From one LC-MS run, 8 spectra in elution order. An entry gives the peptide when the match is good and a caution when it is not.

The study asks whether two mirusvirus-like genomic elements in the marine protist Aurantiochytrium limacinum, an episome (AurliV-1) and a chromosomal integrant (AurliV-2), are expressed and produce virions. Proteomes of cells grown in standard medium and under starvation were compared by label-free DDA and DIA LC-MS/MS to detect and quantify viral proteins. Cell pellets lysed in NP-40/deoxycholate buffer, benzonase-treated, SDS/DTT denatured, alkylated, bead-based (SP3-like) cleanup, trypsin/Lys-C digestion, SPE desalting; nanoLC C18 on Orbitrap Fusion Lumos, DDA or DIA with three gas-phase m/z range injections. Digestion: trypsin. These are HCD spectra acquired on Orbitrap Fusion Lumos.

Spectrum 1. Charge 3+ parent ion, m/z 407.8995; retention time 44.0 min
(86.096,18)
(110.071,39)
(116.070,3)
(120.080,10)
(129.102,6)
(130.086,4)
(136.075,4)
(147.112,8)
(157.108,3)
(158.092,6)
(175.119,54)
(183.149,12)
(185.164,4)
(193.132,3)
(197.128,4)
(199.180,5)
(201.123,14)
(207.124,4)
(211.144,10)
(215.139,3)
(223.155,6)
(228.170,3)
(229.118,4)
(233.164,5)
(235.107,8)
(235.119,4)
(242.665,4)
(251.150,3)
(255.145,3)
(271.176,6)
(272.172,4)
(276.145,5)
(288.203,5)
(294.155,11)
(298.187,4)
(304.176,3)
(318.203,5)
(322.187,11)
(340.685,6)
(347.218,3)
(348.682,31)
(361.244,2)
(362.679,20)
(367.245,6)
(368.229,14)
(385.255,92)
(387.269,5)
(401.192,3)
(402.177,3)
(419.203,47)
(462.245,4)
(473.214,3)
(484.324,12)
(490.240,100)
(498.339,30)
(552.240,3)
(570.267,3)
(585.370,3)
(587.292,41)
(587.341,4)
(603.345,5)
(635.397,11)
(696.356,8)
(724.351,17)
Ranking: not identified

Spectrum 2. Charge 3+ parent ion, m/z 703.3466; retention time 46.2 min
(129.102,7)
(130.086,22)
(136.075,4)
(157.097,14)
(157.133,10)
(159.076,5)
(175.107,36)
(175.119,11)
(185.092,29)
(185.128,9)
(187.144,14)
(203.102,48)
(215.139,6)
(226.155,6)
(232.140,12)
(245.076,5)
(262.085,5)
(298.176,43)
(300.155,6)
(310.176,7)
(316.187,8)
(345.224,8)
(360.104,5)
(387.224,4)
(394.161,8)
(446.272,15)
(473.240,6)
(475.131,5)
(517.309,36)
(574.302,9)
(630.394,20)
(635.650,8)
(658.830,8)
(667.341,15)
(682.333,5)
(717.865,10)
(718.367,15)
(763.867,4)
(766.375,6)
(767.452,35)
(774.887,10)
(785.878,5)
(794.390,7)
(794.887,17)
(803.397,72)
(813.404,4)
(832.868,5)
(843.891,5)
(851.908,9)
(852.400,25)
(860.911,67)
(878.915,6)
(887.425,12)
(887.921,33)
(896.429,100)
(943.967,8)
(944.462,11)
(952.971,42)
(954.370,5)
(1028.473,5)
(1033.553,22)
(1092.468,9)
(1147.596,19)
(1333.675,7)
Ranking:
#1 TTIADGNTWNHEHIATLGR isolated at M+1 | 99%
Intensity explained: 85%; Stretches of unproven order: H11-E12
Assignments:
(129.102,7) (unassigned)
(130.086,22) (unassigned)
(136.075,4) (unassigned)
(157.097,14) (unassigned)
(157.133,10) (int(IA-CO))
(159.076,5) (unassigned)
(175.107,36) (a2)
(175.119,11) (y1)
(185.092,29) (b2-H2O)
(185.128,9) (int(IA))
(187.144,14) (int(TI-CO))
(203.102,48) (b2)
(215.139,6) (int(TI))
(226.155,6) (unassigned)
(232.140,12) (y2)
(245.076,5) (unassigned)
(262.085,5) (unassigned)
(298.176,43) (b3-H2O)
(300.155,6) (int(IAD))
(310.176,7) (unassigned)
(316.187,8) (b3)
(345.224,8) (y3)
(360.104,5) (unassigned)
(387.224,4) (b4)
(394.161,8) (unassigned)
(446.272,15) (y4)
(473.240,6) (unassigned)
(475.131,5) (unassigned)
(517.309,36) (y5)
(574.302,9) (y10++)
(630.394,20) (y6)
(635.650,8) (y17+++)
(658.830,8) (y11-NH3++)
(667.341,15) (y11++)
(682.333,5) (unassigned)
(717.865,10) (y12++)
(718.367,15) (y12++ isotope)
(763.867,4) (unassigned)
(766.375,6) (y13-NH3++)
(767.452,35) (y7)
(774.887,10) (y13++)
(785.878,5) (unassigned)
(794.390,7) (y14-H2O++)
(794.887,17) (y14-NH3++)
(803.397,72) (y14++)
(813.404,4) (unassigned)
(832.868,5) (unassigned)
(843.891,5) (unassigned)
(851.908,9) (y15-H2O++)
(852.400,25) (y15-NH3++)
(860.911,67) (y15++)
(878.915,6) (unassigned)
(887.425,12) (y16-H2O++)
(887.921,33) (y16-NH3++)
(896.429,100) (y16++)
(943.967,8) (y17-H2O++)
(944.462,11) (y17-NH3++)
(952.971,42) (y17++)
(954.370,5) (unassigned)
(1028.473,5) (unassigned)
(1033.553,22) (y9)
(1092.468,9) (unassigned)
(1147.596,19) (y10)
(1333.675,7) (y11)

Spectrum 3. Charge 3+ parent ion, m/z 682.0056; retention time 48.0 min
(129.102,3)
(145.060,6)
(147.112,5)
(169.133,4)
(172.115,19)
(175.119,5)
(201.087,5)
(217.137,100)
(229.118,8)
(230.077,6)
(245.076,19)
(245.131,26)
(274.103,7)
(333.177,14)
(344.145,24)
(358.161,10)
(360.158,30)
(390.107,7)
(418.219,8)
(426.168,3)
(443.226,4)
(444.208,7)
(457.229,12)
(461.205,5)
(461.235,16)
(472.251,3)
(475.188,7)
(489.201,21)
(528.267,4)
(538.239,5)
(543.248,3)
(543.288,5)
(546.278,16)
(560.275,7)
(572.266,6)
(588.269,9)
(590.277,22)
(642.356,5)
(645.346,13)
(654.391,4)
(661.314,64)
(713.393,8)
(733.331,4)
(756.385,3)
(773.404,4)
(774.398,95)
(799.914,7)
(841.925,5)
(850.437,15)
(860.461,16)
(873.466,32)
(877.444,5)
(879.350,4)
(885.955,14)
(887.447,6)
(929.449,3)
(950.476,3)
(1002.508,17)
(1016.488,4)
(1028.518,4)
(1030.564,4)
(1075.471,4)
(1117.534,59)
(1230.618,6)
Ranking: no peptide assigned

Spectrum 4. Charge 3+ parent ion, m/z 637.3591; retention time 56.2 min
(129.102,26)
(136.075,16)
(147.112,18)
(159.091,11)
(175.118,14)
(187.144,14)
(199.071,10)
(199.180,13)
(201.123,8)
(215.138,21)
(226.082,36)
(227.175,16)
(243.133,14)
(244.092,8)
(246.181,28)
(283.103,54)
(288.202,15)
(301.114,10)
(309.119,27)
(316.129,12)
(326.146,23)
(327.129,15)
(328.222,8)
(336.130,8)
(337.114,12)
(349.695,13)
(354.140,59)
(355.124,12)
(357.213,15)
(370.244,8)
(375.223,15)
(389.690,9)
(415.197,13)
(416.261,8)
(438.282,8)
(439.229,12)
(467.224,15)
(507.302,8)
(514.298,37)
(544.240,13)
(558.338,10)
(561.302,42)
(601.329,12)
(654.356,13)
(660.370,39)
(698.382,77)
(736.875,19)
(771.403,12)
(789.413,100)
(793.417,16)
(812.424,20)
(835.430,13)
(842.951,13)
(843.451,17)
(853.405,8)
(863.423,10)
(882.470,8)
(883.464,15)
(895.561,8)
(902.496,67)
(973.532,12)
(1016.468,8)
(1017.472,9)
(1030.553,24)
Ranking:
#1 LKQPTLTLMANPSPELR isolated at M+1 | 99%
Intensity explained: 17%; Stretches of unproven order: L1-Q3, P4-L8, P14-E15
Assignments:
(129.102,26) (unassigned)
(136.075,16) (unassigned)
(147.112,18) (unassigned)
(159.091,11) (unassigned)
(175.118,14) (y1)
(187.144,14) (unassigned)
(199.071,10) (unassigned)
(199.180,13) (unassigned)
(201.123,8) (unassigned)
(215.138,21) (unassigned)
(226.082,36) (unassigned)
(227.175,16) (unassigned)
(243.133,14) (unassigned)
(244.092,8) (unassigned)
(246.181,28) (unassigned)
(283.103,54) (unassigned)
(288.202,15) (y2)
(301.114,10) (unassigned)
(309.119,27) (unassigned)
(316.129,12) (unassigned)
(326.146,23) (unassigned)
(327.129,15) (unassigned)
(328.222,8) (unassigned)
(336.130,8) (unassigned)
(337.114,12) (unassigned)
(349.695,13) (y6++)
(354.140,59) (unassigned)
(355.124,12) (unassigned)
(357.213,15) (unassigned)
(370.244,8) (b3)
(375.223,15) (unassigned)
(389.690,9) (unassigned)
(415.197,13) (unassigned)
(416.261,8) (unassigned)
(438.282,8) (unassigned)
(439.229,12) (unassigned)
(467.224,15) (unassigned)
(507.302,8) (unassigned)
(514.298,37) (y4)
(544.240,13) (unassigned)
(558.338,10) (unassigned)
(561.302,42) (unassigned)
(601.329,12) (y5)
(654.356,13) (unassigned)
(660.370,39) (unassigned)
(698.382,77) (y6)
(736.875,19) (unassigned)
(771.403,12) (unassigned)
(789.413,100) (unassigned)
(793.417,16) (unassigned)
(812.424,20) (y7)
(835.430,13) (unassigned)
(842.951,13) (unassigned)
(843.451,17) (unassigned)
(853.405,8) (unassigned)
(863.423,10) (unassigned)
(882.470,8) (unassigned)
(883.464,15) (y8)
(895.561,8) (b8)
(902.496,67) (unassigned)
(973.532,12) (unassigned)
(1016.468,8) (unassigned)
(1017.472,9) (unassigned)
(1030.553,24) (unassigned)

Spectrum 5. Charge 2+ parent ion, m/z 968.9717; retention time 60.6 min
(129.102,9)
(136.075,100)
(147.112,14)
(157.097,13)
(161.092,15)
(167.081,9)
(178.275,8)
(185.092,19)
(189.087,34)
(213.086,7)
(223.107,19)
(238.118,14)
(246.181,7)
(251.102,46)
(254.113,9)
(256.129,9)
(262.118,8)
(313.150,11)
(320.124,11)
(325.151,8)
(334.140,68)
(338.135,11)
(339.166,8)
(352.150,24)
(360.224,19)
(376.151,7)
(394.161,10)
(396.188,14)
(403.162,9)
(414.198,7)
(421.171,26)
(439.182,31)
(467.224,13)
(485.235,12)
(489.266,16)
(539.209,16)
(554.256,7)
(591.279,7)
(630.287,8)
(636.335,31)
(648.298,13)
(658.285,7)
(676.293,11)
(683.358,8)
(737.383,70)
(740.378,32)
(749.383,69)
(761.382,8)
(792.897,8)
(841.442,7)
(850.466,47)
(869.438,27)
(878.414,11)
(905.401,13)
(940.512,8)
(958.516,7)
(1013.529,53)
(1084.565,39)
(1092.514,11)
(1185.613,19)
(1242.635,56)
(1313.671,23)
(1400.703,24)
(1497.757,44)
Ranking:
#1 TSYSPSAGTAYITFENVK isolated at M+1 | 99%
Intensity explained: 82%; Stretches of unproven order: T1-S2
Assignments:
(129.102,9) (y1-H2O)
(136.075,100) (Imm-Y)
(147.112,14) (y1)
(157.097,13) (int(SP-CO))
(161.092,15) (a2)
(167.081,9) (int(SP-H2O))
(178.275,8) (unassigned)
(185.092,19) (int(SP))
(189.087,34) (b2)
(213.086,7) (unassigned)
(223.107,19) (int(SY-CO))
(238.118,14) (int(PSA-H2O))
(246.181,7) (y2)
(251.102,46) (int(SY))
(254.113,9) (unassigned)
(256.129,9) (int(PSA))
(262.118,8) (unassigned)
(313.150,11) (int(PSAG))
(320.124,11) (int(SYS-H2O))
(325.151,8) (unassigned)
(334.140,68) (b3-H2O)
(338.135,11) (int(SYS))
(339.166,8) (unassigned)
(352.150,24) (b3)
(360.224,19) (y3)
(376.151,7) (unassigned)
(394.161,10) (unassigned)
(396.188,14) (unassigned)
(403.162,9) (unassigned)
(414.198,7) (int(PSAGT))
(421.171,26) (b4-H2O)
(439.182,31) (b4)
(467.224,13) (unassigned)
(485.235,12) (int(PSAGTA))
(489.266,16) (y4)
(539.209,16) (unassigned)
(554.256,7) (unassigned)
(591.279,7) (unassigned)
(630.287,8) (unassigned)
(636.335,31) (y5)
(648.298,13) (unassigned)
(658.285,7) (unassigned)
(676.293,11) (b7-H2O)
(683.358,8) (unassigned)
(737.383,70) (y6)
(740.378,32) (y14-H2O++)
(749.383,69) (y14++)
(761.382,8) (unassigned)
(792.897,8) (y15++)
(841.442,7) (unassigned)
(850.466,47) (y7)
(869.438,27) (unassigned)
(878.414,11) (unassigned)
(905.401,13) (b10-H2O)
(940.512,8) (unassigned)
(958.516,7) (unassigned)
(1013.529,53) (y8)
(1084.565,39) (y9)
(1092.514,11) (unassigned)
(1185.613,19) (y10)
(1242.635,56) (y11)
(1313.671,23) (y12)
(1400.703,24) (y13)
(1497.757,44) (y14)

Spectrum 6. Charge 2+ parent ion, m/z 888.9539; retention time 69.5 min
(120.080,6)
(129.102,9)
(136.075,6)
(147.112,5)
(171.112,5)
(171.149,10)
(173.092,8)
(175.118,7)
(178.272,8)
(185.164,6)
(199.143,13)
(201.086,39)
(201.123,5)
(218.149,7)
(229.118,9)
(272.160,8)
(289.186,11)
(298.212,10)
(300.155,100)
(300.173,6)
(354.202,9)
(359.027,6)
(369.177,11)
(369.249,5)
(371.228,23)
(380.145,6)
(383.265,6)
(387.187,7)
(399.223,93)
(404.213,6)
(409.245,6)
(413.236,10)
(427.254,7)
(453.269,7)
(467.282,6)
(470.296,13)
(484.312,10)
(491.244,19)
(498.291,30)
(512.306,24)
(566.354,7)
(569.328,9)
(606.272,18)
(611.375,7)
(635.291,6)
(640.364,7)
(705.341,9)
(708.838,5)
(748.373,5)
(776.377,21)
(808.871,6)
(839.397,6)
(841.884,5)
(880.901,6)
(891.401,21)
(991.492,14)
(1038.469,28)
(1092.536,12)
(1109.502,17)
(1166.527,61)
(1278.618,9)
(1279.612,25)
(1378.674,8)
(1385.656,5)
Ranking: unknown

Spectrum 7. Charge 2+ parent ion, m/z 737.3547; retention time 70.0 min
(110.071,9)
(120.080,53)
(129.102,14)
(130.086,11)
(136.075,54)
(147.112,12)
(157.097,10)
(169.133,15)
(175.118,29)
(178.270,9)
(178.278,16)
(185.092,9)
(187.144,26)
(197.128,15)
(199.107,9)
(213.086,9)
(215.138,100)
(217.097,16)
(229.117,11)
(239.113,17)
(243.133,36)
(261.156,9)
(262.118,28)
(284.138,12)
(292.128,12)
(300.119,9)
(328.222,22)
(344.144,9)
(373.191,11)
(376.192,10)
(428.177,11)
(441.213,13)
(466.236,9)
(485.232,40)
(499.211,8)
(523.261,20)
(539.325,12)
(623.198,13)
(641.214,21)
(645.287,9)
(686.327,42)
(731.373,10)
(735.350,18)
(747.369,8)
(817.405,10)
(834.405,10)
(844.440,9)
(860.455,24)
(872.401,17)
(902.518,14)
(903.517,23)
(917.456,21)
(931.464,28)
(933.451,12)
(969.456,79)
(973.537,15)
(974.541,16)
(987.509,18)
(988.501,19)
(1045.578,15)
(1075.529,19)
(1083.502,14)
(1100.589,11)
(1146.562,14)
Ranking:
#1 EIFNPWYNAYR isolated at M+1 | 99%
Intensity explained: 40%; Stretches of unproven order: E1-I2, N8-Y10
Assignments:
(110.071,9) (unassigned)
(120.080,53) (Imm-F)
(129.102,14) (unassigned)
(130.086,11) (unassigned)
(136.075,54) (Imm-Y)
(147.112,12) (unassigned)
(157.097,10) (unassigned)
(169.133,15) (unassigned)
(175.118,29) (y1)
(178.270,9) (unassigned)
(178.278,16) (unassigned)
(185.092,9) (unassigned)
(187.144,26) (unassigned)
(197.128,15) (unassigned)
(199.107,9) (unassigned)
(213.086,9) (unassigned)
(215.138,100) (a2)
(217.097,16) (unassigned)
(229.117,11) (unassigned)
(239.113,17) (unassigned)
(243.133,36) (b2)
(261.156,9) (unassigned)
(262.118,28) (unassigned)
(284.138,12) (unassigned)
(292.128,12) (unassigned)
(300.119,9) (unassigned)
(328.222,22) (unassigned)
(344.144,9) (unassigned)
(373.191,11) (unassigned)
(376.192,10) (unassigned)
(428.177,11) (unassigned)
(441.213,13) (unassigned)
(466.236,9) (unassigned)
(485.232,40) (y7++)
(499.211,8) (unassigned)
(523.261,20) (y4)
(539.325,12) (unassigned)
(623.198,13) (unassigned)
(641.214,21) (unassigned)
(645.287,9) (unassigned)
(686.327,42) (y5)
(731.373,10) (unassigned)
(735.350,18) (unassigned)
(747.369,8) (unassigned)
(817.405,10) (unassigned)
(834.405,10) (unassigned)
(844.440,9) (unassigned)
(860.455,24) (unassigned)
(872.401,17) (y6)
(902.518,14) (unassigned)
(903.517,23) (unassigned)
(917.456,21) (unassigned)
(931.464,28) (unassigned)
(933.451,12) (unassigned)
(969.456,79) (y7)
(973.537,15) (unassigned)
(974.541,16) (unassigned)
(987.509,18) (unassigned)
(988.501,19) (unassigned)
(1045.578,15) (unassigned)
(1075.529,19) (unassigned)
(1083.502,14) (y8)
(1100.589,11) (unassigned)
(1146.562,14) (unassigned)

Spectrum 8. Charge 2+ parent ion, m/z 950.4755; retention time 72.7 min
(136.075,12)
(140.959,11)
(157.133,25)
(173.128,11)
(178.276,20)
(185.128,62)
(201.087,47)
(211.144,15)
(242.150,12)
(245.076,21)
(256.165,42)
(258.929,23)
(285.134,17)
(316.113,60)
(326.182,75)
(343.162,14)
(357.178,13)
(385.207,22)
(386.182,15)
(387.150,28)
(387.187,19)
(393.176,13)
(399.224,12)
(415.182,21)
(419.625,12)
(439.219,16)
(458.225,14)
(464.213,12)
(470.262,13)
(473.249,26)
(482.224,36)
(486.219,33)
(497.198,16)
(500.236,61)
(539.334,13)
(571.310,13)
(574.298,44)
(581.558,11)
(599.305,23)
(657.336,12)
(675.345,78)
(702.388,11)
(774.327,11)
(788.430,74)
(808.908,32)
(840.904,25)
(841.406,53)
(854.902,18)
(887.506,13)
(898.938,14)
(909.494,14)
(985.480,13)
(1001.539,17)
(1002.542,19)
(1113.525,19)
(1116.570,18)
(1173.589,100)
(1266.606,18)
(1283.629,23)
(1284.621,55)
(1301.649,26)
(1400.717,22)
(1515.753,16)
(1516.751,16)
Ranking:
#1 LAAEDVQGDNVLTTFHGL | 99%
Mass error: -0.5 ppm; Intensity explained: 68%; Cleavage: one end was not made by the enzyme; Stretches of unproven order: L1-A2, H16-L18
Assignments:
(136.075,12) (unassigned)
(140.959,11) (unassigned)
(157.133,25) (a2)
(173.128,11) (unassigned)
(178.276,20) (unassigned)
(185.128,62) (b2)
(201.087,47) (int(AE))
(211.144,15) (unassigned)
(242.150,12) (unassigned)
(245.076,21) (int(ED))
(256.165,42) (b3)
(258.929,23) (unassigned)
(285.134,17) (int(FH))
(316.113,60) (int(AED))
(326.182,75) (y3)
(343.162,14) (int(DVQ))
(357.178,13) (unassigned)
(385.207,22) (b4)
(386.182,15) (int(TFH))
(387.150,28) (int(AAED))
(387.187,19) (unassigned)
(393.176,13) (unassigned)
(399.224,12) (unassigned)
(415.182,21) (int(AEDV))
(419.625,12) (unassigned)
(439.219,16) (unassigned)
(458.225,14) (unassigned)
(464.213,12) (unassigned)
(470.262,13) (unassigned)
(473.249,26) (y4)
(482.224,36) (b5-H2O)
(486.219,33) (unassigned)
(497.198,16) (unassigned)
(500.236,61) (b5)
(539.334,13) (unassigned)
(571.310,13) (a6)
(574.298,44) (y5)
(581.558,11) (unassigned)
(599.305,23) (b6)
(657.336,12) (y6-H2O)
(675.345,78) (y6)
(702.388,11) (unassigned)
(774.327,11) (unassigned)
(788.430,74) (y7)
(808.908,32) (unassigned)
(840.904,25) (unassigned)
(841.406,53) (unassigned)
(854.902,18) (unassigned)
(887.506,13) (y8)
(898.938,14) (unassigned)
(909.494,14) (unassigned)
(985.480,13) (unassigned)
(1001.539,17) (y9)
(1002.542,19) (y9 isotope)
(1113.525,19) (unassigned)
(1116.570,18) (y10)
(1173.589,100) (y11)
(1266.606,18) (unassigned)
(1283.629,23) (y12-H2O)
(1284.621,55) (y12-NH3)
(1301.649,26) (y12)
(1400.717,22) (y13)
(1515.753,16) (y14)
(1516.751,16) (y14 isotope)